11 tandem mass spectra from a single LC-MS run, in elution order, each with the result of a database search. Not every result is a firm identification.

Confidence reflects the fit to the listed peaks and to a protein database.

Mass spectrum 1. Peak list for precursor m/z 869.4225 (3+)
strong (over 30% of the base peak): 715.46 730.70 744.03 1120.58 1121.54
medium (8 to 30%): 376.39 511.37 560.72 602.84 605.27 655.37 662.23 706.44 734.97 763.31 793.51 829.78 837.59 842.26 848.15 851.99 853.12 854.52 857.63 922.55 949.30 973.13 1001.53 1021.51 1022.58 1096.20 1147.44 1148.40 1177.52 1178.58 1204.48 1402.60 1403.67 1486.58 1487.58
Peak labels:
y(5): 605.27
y(6): 662.23
y(7): 763.31
y(9): 949.30
y(11): 1147.44
y(12): 1204.48
y(12)(2+): 602.84
y(14)(2+): 715.46
y(15): 1486.58
y(15)(2+): 744.03
y(16)(2+): 793.51
b(5): 655.37
b(9): 1021.51
b(9)(2+): 511.37
b(10): 1120.58
b(10)(2+): 560.72
b(11): 1177.52
b(13): 1402.60
b(14)(2+): 730.70
b(16)(2+): 829.78
b(19)(2+): 973.13
b(20)(2+): 1001.53
y(14)-H2O(2+): 706.44
y(15)-H2O(2+): 734.97
b(18)(2+) or b(8): 922.55
b(10) isotope: 1121.54
y(11) isotope: 1148.40
b(11) isotope: 1178.58
b(13) isotope: 1403.67
y(15) isotope: 1487.58
Top candidate: [TMT6plex]-TGPP[Oxidation]GPP[Oxidation]GVVGPQGPTGETGPM[Oxidation]GER (very weak, 25%); or [TMT6plex]-TGPP[Oxidation]GPP[Oxidation]GVVGPQGPTGETGP[Oxidation]MGER (very weak, 10%); or anything else (moderate, 65%)
The site of the modification is ambiguous.

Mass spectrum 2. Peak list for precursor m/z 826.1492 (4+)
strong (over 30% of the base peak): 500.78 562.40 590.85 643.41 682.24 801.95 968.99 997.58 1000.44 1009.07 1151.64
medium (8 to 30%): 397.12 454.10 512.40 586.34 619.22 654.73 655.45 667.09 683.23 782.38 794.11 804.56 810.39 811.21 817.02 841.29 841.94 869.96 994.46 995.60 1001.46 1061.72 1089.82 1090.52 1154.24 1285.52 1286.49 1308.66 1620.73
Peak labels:
y(6): 586.34
y(10): 1000.44
y(10)(2+): 500.78
y(13): 1285.52
y(13)(2+): 643.41
y(17)(2+): 841.29
y(18)(2+): 869.96
y(20)(2+): 968.99
y(21)(2+): 997.58
y(23)(2+): 1061.72
y(24)(2+): 1089.82
y(25)(2+): 1154.24
b(5): 682.24
b(6): 810.39
b(9)(2+): 562.40
b(10)(2+): 590.85
b(12): 1308.66
b(16): 1620.73
b(20)(2+): 1009.07
b(23)(2+): 1151.64
b(16)-H2O(2+): 801.95
a(6) or b(15)(2+): 782.38
b(5) isotope: 683.23
b(6) isotope: 811.21
y(10) isotope: 1001.46
y(13) isotope: 1286.49
Top candidate: [TMT6plex]-GPQGLQGQQGGAGPTGPP[Oxidation]GEP[Oxidation]GDP[Oxidation]GPM[Oxidation]GPIGSR (very weak, 25%); or [TMT6plex]-GPQGLQGQQGGAGPTGPP[Oxidation]GEP[Oxidation]GDP[Oxidation]GP[Oxidation]MGPIGSR (very weak, 5%); or anything else (moderate, 70%)
The site of the modification is ambiguous.

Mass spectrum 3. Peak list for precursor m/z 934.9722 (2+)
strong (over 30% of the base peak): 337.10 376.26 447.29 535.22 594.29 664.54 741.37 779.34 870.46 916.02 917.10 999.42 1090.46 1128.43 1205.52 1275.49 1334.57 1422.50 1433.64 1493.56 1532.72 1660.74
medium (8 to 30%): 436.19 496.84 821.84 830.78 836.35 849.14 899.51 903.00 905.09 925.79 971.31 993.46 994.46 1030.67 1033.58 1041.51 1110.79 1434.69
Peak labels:
y(1): 376.26
y(2): 447.29
y(3): 594.29
y(4): 741.37
y(5): 870.46
y(6): 1033.58
y(7): 1090.46
y(8): 1205.52
y(9): 1334.57
y(10): 1433.64
y(11): 1532.72
y(12): 1660.74
y(12)(2+): 830.78
y(13)(2+): 899.51
b(3): 337.10
b(4): 436.19
b(5): 535.22
b(7): 779.34
b(8): 836.35
b(9): 999.42
b(10): 1128.43
b(11): 1275.49
b(12): 1422.50
b(13): 1493.56
y(12)-H2O(2+): 821.84
a(9): 971.31
p-H2O(2+): 925.79
y(10) isotope: 1434.69
Top candidate: AHQVVEDGYEFFAK[TMT6plex] (very strong, 99%)
Precursor error: -0.5 ppm
Share of listed intensity explained: 79%
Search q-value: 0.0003
Residues whose order the peaks leave open: none

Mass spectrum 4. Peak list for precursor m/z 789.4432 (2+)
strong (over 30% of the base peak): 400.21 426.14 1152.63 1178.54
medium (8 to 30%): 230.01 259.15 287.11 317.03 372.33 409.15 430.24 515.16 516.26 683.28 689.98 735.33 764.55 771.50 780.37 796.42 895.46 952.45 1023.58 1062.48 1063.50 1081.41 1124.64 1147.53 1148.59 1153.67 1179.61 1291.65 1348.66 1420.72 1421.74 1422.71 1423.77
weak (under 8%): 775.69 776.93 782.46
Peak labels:
y(4): 426.14
y(8): 796.42
y(11): 1081.41
y(12): 1178.54
y(13): 1291.65
b(1): 287.11
b(2): 400.21
b(6): 782.46
b(8): 952.45
b(9): 1023.58
b(10): 1152.63
y(4)-NH3: 409.15
y(11)-H2O: 1063.50
a(1): 259.15
a(2): 372.33
b(5) or y(7): 683.28
y(9) or b(7): 895.46
p-H2O(2+): 780.37
b(10) isotope: 1153.67
y(12) isotope: 1179.61
Top candidate: [TMT6plex]-GLPGEVLGAQ[Deamidated]PGPR (very strong, 99%)
Precursor error: -3.6 ppm
Share of listed intensity explained: 71%
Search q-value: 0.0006
Residues whose order the peaks leave open: G4-V6, L7-G8, P11-R14

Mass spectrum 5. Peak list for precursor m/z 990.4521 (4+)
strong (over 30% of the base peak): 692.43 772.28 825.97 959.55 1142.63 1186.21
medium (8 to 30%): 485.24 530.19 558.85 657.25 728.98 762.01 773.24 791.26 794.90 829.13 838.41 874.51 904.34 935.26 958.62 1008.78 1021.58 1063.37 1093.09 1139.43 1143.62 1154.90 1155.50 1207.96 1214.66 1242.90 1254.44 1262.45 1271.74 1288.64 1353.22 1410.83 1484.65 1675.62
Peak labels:
y(3): 485.24
y(5): 657.25
y(6): 772.28
y(7): 935.26
y(9): 1139.43
y(10): 1254.44
y(14)(2+): 794.90
y(15): 1675.62
y(15)(2+): 838.41
y(19)(2+): 1021.58
y(22)(2+): 1154.90
y(25)(2+): 1288.64
b(9)(2+): 530.19
b(10)(2+): 558.85
b(13)(2+): 692.43
b(16)(2+): 825.97
b(17)(2+): 874.51
b(19)(2+): 959.55
b(22)(2+): 1093.09
b(23)(2+): 1142.63
b(24)(2+): 1186.21
b(25)(2+): 1214.66
b(26)(2+): 1242.90
b(27)(2+): 1271.74
b(28)(2+): 1353.22
b(29)(2+): 1410.83
b(30)(2+): 1484.65
y(6) isotope: 773.24
Top candidate: [TMT6plex]-GPQGHQGPAGPP[Oxidation]GPP[Oxidation]GPP[Oxidation]GPP[Oxidation]GVSGGGYDFGYDGDFYR (weak, 55%); or anything else (weak, 45%)

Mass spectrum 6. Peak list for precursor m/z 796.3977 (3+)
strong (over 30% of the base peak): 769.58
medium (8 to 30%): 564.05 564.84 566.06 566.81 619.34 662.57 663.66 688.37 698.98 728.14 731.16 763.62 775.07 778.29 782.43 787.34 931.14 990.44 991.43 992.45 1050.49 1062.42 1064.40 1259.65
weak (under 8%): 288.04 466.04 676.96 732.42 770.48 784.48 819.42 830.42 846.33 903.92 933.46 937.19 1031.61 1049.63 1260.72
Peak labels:
y(2): 288.04
y(6): 731.16
y(7): 830.42
y(8): 990.44
y(9)(2+): 564.05
y(11)(2+): 662.57
b(3): 619.34
b(5): 846.33
b(6): 933.46
b(7): 1062.42
b(11)(2+): 778.29
b(16)(2+): 1049.63
Top candidate: [TMT6plex]-MEENLSEPVHC[Carbamidomethyl]VSLNEIR at M+2 (very strong, 99%)
Share of listed intensity explained: 25%
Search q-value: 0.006
Residues whose order the peaks leave open: M1-E3, N4-L5, P8-V9, S13-E16, I17-R18

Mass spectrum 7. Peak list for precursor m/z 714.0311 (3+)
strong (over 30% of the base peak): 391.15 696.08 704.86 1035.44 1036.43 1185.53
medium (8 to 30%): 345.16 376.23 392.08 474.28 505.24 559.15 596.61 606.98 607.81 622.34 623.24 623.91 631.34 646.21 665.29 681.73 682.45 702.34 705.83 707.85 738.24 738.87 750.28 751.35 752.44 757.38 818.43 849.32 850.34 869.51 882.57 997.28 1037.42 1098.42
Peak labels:
y(1): 376.23
y(2): 505.24
y(3): 665.29
y(5): 849.32
b(11)(2+): 646.21
b(12)(2+): 681.73
b(13)(2+): 738.24
b(14)(2+): 818.43
b(10)(2+) or y(8)(2+): 596.61
Top candidate: C[Carbamidomethyl]HPLVDPEPFVALC[Carbamidomethyl]EK[TMT6plex] (very strong, 99%)
Precursor error: +0.9 ppm
Share of listed intensity explained: 19%
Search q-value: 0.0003
Residues whose order the peaks leave open: C1-V11

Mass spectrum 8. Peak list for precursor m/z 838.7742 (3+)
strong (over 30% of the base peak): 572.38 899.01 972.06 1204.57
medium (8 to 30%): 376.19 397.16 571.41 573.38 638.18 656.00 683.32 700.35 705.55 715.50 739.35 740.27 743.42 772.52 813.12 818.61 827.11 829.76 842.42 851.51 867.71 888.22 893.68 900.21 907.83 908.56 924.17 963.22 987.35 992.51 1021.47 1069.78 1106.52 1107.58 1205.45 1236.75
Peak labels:
y(1): 376.19
y(3): 572.38
y(4): 700.35
y(10)(2+): 656.00
y(11)(2+): 705.55
b(10): 1204.57
b(13)(2+): 743.42
b(15)(2+): 851.51
b(16)(2+): 907.83
b(17)(2+): 972.06
y(4)-NH3: 683.32
b(7)-NH3: 888.22
b(15)-H2O(2+): 842.42
b(16)-H2O(2+): 899.01
y(3) isotope: 573.38
b(10) isotope: 1205.45
Top candidate: DNDFIYHEAVPALDTLQPVK[TMT6plex] (strong, 90%)
Precursor error: +0.1 ppm
Share of listed intensity explained: 62%
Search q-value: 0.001
Residues whose order the peaks leave open: D1-A9, P11-L13, D14-T15, P18-V19

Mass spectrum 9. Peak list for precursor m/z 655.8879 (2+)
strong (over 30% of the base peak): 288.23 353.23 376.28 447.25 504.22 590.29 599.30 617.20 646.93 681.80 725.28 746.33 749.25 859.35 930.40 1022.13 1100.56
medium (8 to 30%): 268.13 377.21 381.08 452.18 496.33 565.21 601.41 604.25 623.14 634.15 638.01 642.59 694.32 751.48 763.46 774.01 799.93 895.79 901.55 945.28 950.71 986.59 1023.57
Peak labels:
y(2): 288.23
y(4): 504.22
y(5): 617.20
y(6): 746.33
y(7): 859.35
y(8): 930.40
y(10): 1100.56
b(3): 268.13
b(4): 381.08
b(5): 452.18
b(6): 565.21
b(7): 694.32
b(10): 1023.57
a(4): 353.23
y(11)(2+) or y(5)-H2O: 599.30
p-H2O(2+): 646.93
Top candidate: LPGIALELSELR (very strong, 99%)
Precursor error: +0.5 ppm
Share of listed intensity explained: 46%
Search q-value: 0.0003
Residues whose order the peaks leave open: L1-P2, S9-E10, L11-R12

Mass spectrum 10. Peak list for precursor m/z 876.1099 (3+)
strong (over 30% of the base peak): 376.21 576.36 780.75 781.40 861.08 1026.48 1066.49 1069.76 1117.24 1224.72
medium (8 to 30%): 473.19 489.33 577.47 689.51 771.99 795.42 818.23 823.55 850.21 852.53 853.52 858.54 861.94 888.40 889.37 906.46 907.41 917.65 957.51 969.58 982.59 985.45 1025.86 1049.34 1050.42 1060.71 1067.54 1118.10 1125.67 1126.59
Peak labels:
y(1): 376.21
y(2): 489.33
y(3): 576.36
y(4): 689.51
y(13)(2+): 780.75
y(14)(2+): 861.08
y(15)(2+): 917.65
b(8): 906.46
b(9): 1066.49
b(18)(2+): 969.58
b(19)(2+): 1025.86
b(20)(2+): 1069.76
y(13)-H2O(2+): 771.99
b(8)-H2O: 888.40
b(8)-NH3: 889.37
b(20)-H2O(2+): 1060.71
b(21)-H2O(2+): 1117.24
y(3) isotope: 577.47
b(9) isotope: 1067.54
Top candidate: ETTFNSLLC[Carbamidomethyl]PSGGEVSEELSLK[TMT6plex] (strong, 90%)
Precursor error: +1.2 ppm
Share of listed intensity explained: 59%
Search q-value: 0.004
Residues whose order the peaks leave open: E1-L7, P10-E18

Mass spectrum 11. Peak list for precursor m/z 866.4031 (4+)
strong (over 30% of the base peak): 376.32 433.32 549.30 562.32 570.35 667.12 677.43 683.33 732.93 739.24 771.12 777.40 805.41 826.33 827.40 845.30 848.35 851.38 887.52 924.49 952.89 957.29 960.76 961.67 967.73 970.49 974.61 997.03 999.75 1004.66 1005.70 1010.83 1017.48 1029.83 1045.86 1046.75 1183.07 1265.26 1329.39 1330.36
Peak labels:
y(1): 376.32
y(2): 433.32
y(3): 562.32
y(5): 805.41
y(13)(2+): 887.52
b(5): 826.33
b(7): 970.49
b(13)(2+): 845.30
b(16)(2+): 1005.70
b(19)(2+): 1183.07
b(21)(2+): 1329.39
Top candidate: [TMT6plex]-NSM[Oxidation]TFSGPVEDMFGYTVQQYENEEGK[TMT6plex] at M+1 (moderate, 65%); or [TMT6plex]-NSMTFSGPVEDM[Oxidation]FGYTVQQYENEEGK[TMT6plex] at M+1 (very weak, 15%); or [TMT6plex]-NSMTFSGP[Oxidation]VEDMFGYTVQQYENEEGK[TMT6plex] at M+1 (very weak, 5%)
The site of the modification is ambiguous.

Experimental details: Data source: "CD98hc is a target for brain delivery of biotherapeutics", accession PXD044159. Organism: Homo sapiens. Enzyme: trypsin. Instrument = Orbitrap Fusion; fragmentation = CID. Fragments were measured at unit resolution, so match them within 0.5 m/z.